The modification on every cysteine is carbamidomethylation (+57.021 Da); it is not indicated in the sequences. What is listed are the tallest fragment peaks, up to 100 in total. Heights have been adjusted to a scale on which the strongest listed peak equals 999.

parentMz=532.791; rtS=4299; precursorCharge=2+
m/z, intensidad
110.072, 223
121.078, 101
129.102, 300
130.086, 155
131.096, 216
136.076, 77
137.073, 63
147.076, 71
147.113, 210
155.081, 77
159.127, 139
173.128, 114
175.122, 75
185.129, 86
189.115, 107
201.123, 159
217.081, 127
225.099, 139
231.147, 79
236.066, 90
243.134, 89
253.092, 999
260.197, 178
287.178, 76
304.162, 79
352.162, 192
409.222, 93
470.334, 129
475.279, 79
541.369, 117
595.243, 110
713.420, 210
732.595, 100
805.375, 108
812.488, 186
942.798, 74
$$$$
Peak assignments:
147.113	y1
260.197	y2
470.334	y4
541.369	y5
713.420	y7
812.488	y8
475.279	y9++
253.092	b2
352.162	b3
595.243	b6
805.375	b8
129.102	y1-H2O
130.086	y1-NH3
225.099	a2
110.072	H immonium
Call: DHVGDAPLLK
Reliability: 50%
Other contenders: DHVGDAPLIK (50%)
I/L variants: identical fragment masses.
Precursor neutral mass: 1063.567 Da

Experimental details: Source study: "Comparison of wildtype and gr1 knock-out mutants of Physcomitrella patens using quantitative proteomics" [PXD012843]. The specimen is from Physcomitrium patens. Recorded for this sample: material: protonema; treatment: low light; mixed genotypes: wild type background (plastid roGFP2 sensor line) and gr1 knockout. Proteins were subjected to digestion with trypsin. Fragmentation was carried out by HCD, with Q Exactive as the instrument.